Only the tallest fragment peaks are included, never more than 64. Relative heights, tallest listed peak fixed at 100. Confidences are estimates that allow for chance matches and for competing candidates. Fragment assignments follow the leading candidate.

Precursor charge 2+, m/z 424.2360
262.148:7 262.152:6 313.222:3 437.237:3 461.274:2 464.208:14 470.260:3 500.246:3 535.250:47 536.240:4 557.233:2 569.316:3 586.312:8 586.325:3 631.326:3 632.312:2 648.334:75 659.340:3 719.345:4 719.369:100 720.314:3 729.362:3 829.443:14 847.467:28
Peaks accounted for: y2+ +SR (262.152), y4+ +SD (464.208), y5+ +A (535.250), y6+ +L (648.334), y7+ +A (719.369), b3+ +KAL (313.222), b6+ +ASD (586.325), prec+ (847.467)
Best hit: KALASDSR
How sure: 99%
Other contenders: n/a
Chemical formula: C34H62N12O13
Theoretical neutral mass: 846.4559 Da
Mass error: +1.8 ppm
Cleavages seen: 5 of 7
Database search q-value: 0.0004

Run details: Protease used: trypsin. Run on timsTOF HT.